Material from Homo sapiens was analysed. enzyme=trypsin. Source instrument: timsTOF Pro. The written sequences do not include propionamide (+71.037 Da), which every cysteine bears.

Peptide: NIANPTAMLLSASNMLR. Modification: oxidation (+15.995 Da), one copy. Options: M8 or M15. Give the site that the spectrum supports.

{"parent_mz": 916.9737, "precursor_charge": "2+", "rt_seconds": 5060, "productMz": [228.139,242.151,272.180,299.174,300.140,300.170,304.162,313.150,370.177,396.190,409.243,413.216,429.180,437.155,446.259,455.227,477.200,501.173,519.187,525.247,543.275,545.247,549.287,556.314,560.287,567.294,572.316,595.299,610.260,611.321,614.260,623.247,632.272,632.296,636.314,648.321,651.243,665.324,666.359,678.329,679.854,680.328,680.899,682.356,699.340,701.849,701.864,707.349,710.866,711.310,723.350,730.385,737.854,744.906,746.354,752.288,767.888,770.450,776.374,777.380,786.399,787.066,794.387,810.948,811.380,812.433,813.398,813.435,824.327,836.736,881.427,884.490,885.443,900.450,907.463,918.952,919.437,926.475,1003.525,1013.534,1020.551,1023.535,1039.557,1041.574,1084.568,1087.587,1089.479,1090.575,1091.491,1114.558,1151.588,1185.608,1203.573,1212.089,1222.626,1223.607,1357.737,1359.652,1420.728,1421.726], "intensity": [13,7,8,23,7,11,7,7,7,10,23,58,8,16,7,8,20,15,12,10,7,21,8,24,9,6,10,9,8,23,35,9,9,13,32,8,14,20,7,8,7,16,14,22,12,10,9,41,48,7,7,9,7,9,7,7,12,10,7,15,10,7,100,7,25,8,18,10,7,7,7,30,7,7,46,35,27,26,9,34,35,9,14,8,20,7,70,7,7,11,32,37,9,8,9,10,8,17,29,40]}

y6 at 707.349, y8 at 907.463 and y9 at 1020.551: consistent with M15, not with M8. The modified site is M15, giving NIANPTAMLLSASNM[Oxidation]LR.

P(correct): 99%
Ions assigned: 794.387 is y7; 413.216 is b4; 710.866 is y13 2+; 907.463 is y8; 707.349 is y6; 1421.726 is y13 13C; 1020.551 is y9; 1151.588 is y10; 636.314 is y5; 1420.728 is y13; 926.475 is b9; 611.321 is b6; 299.174 is b3; 682.356 is b7; 665.324 is b7-NH3; 813.398 is b8; 1039.557 is b10; 228.139 is b2; 767.888 is y14 2+; 396.190 is b4-NH3; 572.316 is y5-CH4SO; 701.864 is y13-H2O 2+; 1222.626 is y11; 730.385 is y7-CH4SO; 1003.525 is y9-NH3; 549.287 is y4; 313.150 is internal-NPT; 776.374 is y7-H2O; 1087.587 is y10-CH4SO; 567.294 is y10-H2O 2+